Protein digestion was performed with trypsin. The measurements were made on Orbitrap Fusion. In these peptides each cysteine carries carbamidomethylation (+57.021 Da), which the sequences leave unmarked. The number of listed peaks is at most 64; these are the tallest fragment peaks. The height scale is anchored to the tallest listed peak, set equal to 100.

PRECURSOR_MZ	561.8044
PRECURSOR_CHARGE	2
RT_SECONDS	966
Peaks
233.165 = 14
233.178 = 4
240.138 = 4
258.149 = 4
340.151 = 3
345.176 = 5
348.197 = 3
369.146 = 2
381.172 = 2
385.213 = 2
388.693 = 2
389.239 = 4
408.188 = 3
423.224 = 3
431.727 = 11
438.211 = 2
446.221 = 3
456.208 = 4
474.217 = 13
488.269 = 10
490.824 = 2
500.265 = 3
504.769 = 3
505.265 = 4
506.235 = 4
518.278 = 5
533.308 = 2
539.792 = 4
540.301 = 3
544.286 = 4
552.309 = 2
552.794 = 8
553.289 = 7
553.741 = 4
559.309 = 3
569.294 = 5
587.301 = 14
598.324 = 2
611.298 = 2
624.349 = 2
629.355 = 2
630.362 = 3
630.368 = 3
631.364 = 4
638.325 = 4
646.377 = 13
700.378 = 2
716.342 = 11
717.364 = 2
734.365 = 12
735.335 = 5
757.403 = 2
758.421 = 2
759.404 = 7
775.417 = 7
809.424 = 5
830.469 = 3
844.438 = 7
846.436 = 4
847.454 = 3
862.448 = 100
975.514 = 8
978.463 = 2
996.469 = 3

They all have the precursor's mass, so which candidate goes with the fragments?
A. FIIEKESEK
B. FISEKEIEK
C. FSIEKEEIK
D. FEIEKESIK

Answer: B
Series b and y, matched ions: 4 for A, 9 for B, 7 for C and 2 for D.

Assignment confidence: secure, 99%
Fragment annotation:
* 389.239 = y3
* 518.278 = y4
* 646.377 = y5
* 775.417 = y6
* 862.448 = y7
* 431.727 = y7^2
* 488.269 = y8^2
* 734.365 = b6
* 847.454 = b7
* 500.265 = y4-H2O
* 629.355 = y5-NH3
* 757.403 = y6-H2O
* 844.438 = y7-H2O
* 233.165 = a2
* 552.794 = precursor-H2O^2
* 553.289 = precursor-NH3^2
* 345.176 = internal SEK
* 474.217 = internal SEKE